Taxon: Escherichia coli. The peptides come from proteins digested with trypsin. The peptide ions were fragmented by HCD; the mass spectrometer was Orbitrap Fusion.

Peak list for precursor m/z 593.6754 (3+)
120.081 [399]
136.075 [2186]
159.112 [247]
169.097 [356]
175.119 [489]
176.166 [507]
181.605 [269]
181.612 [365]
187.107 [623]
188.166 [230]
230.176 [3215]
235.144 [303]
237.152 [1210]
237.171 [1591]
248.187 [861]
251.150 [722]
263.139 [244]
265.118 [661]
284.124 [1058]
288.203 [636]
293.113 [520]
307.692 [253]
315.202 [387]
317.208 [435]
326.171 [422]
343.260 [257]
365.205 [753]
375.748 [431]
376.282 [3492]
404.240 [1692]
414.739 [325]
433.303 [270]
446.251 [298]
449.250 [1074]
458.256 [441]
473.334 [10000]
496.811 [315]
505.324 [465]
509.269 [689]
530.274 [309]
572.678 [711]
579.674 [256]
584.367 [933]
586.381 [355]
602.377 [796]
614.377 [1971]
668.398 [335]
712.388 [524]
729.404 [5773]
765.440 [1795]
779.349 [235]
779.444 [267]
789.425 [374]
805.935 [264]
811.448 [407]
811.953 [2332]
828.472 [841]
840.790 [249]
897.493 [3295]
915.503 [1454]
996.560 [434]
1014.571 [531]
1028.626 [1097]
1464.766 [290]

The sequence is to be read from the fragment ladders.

The neutral mass is 1778.004 Da for the 3+ precursor at m/z 593.6754.

y series read C-terminus first; origin at water plus a proton (19.018):
y1 376.282: +357.264 = K(+229.16)
y2 473.334: +97.052 = P
y3 602.377: +129.043 = E
y4 765.440: +163.063 = Y
What remains between the final y ion and the whole peptide (MH+)? 1013.57 = an open gap

b ladder as read from the N-terminus, with a proton (1.007) as the base:
b1 317.208: +316.201 = S with the terminal +229.16
b2 404.240: +87.032 = S
b4 614.377: +210.137 = tentatively L/I + P, order unknown
b5 729.404: +115.027 = D
b6 828.472: +99.068 = V
b7 915.503: +87.031 = S
b8 1014.571: +99.068 = V

Partial sequence: [+229.1629]-SS[gap 210.137]DVSVYEPK[+229.1629].

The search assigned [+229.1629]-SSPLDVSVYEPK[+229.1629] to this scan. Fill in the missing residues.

Gap 210.137 -> PL (210.137)
Its calculated mass is 1777.987 Da, and the precursor gives 1778.004.

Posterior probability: 99%
Fragment annotation: 136.075 -> imm Y | 159.112 -> internal VS-CO | 169.097 -> internal VS-H2O | 187.107 -> internal VS | 237.171 -> y_2^2 | 317.208 -> b_1 | 376.282 -> y_1 | 404.240 -> b_2 | 473.334 -> y_2 | 584.367 -> y_3-H2O | 586.381 -> a_4 | 602.377 -> y_3 | 614.377 -> b_4 | 729.404 -> b_5 | 765.440 -> y_4 | 828.472 -> b_6 | 897.493 -> b_7-H2O | 915.503 -> b_7 | 996.560 -> b_8-H2O | 1014.571 -> b_8